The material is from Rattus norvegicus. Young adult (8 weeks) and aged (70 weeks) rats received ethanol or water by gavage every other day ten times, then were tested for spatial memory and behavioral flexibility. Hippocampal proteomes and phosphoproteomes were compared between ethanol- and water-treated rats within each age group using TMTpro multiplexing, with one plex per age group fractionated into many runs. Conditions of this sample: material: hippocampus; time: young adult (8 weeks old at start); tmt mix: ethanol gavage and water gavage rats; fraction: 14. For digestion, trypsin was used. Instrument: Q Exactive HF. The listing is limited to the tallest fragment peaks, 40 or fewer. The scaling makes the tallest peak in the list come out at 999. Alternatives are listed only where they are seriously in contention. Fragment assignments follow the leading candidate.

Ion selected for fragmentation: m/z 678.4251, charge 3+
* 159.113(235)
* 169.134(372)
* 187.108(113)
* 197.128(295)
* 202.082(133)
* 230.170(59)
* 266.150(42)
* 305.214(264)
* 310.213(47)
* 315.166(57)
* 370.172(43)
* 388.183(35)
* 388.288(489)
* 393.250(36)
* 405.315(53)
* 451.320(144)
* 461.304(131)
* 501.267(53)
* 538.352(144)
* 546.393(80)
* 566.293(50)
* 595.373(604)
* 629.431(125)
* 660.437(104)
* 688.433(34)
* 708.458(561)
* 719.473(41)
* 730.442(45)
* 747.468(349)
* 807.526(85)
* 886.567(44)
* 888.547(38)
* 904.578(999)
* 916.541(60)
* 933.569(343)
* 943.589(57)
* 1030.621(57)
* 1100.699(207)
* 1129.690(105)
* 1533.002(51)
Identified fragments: y6 904.578, y3 595.373, y4 708.458, PV-28 internal 169.134, SNLK[TMTpro] internal 747.468, b6 933.569, PV internal 197.128, intact tag 305.214, a2 159.113, y8 1100.699, y2 538.352, y1 451.320, SN internal 202.082, K[TMTpro]PV internal 629.431, b2 187.108, b8 1129.690, NLK[TMTpro] internal 660.437, y5 807.526, LK[TMTpro] internal 546.393, b6-17 916.541, SNL internal 315.166, b7 1030.621, b5 501.267, y9 1533.002, PVI internal 310.213, y6-18 886.567, b4-18 370.172, PVPV internal 393.250, b4 388.183
Best hit: SVSNLK[TMTpro]PVPVIGSK[TMTpro] (confident)
Modifications: a TMTpro tag on K6 and a TMTpro tag on K14; Calculated monoisotopic mass: 2032.2542 Da; Mass error: -0.3 ppm; Intensity explained: 85%; Cleavages seen: 11 of 13; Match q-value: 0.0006; Observed mass: 2032.253 Da; Stretches of unproven order: S1-V2, S3-N4